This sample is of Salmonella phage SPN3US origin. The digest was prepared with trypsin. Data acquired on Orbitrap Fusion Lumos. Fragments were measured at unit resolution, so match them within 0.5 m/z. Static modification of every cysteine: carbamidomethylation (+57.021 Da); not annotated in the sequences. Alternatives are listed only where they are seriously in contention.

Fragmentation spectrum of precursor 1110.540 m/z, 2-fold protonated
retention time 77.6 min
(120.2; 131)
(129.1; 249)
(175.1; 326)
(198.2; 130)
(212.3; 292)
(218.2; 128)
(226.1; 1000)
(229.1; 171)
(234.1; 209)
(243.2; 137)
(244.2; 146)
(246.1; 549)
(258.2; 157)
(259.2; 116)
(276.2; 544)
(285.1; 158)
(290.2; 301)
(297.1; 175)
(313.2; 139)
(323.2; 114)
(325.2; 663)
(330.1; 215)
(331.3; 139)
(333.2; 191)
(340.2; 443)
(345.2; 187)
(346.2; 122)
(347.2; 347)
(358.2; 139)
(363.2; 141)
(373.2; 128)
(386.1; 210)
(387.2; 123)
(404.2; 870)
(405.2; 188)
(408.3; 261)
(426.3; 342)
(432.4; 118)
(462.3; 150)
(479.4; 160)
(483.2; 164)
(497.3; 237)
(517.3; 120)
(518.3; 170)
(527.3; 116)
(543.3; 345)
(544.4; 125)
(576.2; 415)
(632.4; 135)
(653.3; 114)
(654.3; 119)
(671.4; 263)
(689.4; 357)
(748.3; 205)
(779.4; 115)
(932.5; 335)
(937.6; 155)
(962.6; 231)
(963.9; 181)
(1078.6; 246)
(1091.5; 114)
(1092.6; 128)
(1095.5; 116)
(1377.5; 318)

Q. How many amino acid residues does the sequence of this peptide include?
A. A total of 20 residues.

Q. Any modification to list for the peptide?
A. No.

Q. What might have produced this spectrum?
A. NMTPQVTAPNAYGWLNVESK
Match confidence: very strong

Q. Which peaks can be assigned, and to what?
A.
234.1,y2
363.2,y3
462.3,y4
576.2,y5
689.4,y6
932.5,y8
1095.5,y9
1377.5,y12
937.6,y17++
246.1,b2
347.2,b3
671.4,b6
129.1,y1-H2O
345.2,y3-H2O
1078.6,y9-NH3
229.1,b2-NH3
330.1,b3-NH3
653.3,b6-H2O
654.3,b6-NH3
218.2,a2

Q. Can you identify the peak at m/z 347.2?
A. m/z 347.2 is b3: the first 3 residues (NMT), charge 1+.

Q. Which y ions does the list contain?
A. y2, y3, y4, y5, y6, y8, y9, y12 and y17.

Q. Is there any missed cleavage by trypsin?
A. Zero.

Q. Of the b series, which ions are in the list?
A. b2, b3 and b6.